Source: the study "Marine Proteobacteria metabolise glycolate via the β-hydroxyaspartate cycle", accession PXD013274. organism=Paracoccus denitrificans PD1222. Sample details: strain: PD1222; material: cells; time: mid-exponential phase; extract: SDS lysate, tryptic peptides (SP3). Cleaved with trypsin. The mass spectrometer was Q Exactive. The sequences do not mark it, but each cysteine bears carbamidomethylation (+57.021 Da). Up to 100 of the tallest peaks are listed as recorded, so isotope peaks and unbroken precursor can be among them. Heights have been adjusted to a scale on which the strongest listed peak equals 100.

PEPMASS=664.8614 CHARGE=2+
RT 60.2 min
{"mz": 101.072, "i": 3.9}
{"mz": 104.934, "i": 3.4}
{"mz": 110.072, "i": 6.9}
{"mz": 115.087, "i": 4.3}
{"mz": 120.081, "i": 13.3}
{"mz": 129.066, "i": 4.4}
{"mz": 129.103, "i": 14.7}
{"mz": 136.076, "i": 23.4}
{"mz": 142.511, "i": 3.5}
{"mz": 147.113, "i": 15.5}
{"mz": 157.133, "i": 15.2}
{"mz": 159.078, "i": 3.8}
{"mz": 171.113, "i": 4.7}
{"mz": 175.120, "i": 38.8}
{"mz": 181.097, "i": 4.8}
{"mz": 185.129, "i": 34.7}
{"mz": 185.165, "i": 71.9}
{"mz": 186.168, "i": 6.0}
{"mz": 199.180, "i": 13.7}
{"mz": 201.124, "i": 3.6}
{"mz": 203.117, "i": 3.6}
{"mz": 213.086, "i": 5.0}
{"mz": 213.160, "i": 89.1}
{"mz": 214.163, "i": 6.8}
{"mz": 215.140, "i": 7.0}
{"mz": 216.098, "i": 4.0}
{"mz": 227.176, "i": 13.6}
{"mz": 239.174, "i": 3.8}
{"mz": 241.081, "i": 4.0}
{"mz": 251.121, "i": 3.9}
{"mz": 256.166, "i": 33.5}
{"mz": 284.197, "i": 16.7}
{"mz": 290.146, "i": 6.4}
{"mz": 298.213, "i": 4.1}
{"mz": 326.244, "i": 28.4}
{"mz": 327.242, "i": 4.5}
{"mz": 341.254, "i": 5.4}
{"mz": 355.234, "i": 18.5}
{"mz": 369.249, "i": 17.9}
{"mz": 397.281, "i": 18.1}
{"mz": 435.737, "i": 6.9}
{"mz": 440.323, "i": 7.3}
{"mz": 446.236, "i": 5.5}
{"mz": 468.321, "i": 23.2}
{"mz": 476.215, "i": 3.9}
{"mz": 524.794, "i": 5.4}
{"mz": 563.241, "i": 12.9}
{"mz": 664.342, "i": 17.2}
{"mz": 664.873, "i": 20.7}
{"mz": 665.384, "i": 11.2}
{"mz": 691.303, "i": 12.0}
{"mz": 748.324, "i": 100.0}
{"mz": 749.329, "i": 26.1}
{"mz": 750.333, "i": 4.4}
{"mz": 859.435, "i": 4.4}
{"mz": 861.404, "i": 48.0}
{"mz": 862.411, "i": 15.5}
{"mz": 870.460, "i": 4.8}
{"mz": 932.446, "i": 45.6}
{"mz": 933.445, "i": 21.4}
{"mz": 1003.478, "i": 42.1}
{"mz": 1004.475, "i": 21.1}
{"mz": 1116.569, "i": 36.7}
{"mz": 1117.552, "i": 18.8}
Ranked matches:
#1 LVLAALGQSGEDR - 99%
Modified residues: none | Molecular formula: C56H97N17O20 | Matched intensity: 76% | Taxon: Paracoccus denitrificans | Order not fixed by the main ion series: L1-V2, G10-E11
Fragment ions: 101.072 is imm Q, 157.133 is int LA-CO, 171.113 is int LG, 175.120 is y1, 185.129 is int LA, 185.165 is a2, 186.168 is a2 iso1, 213.160 is b2, 214.163 is b2 iso1, 216.098 is int QS, 256.166 is int LAA, 284.197 is int VLA, 290.146 is y2, 326.244 is b3, 355.234 is int VLAA, 369.249 is int LAAL, 397.281 is b4, 440.323 is a5, 468.321 is b5, 476.215 is y4, 563.241 is y5, 691.303 is y6, 748.324 is y7, 749.329 is y7 iso1, 750.333 is y7 iso2, 861.404 is y8, 862.411 is y8 iso1, 932.446 is y9, 933.445 is y9 iso1, 1003.478 is y10, 1004.475 is y10 iso1, 1116.569 is y11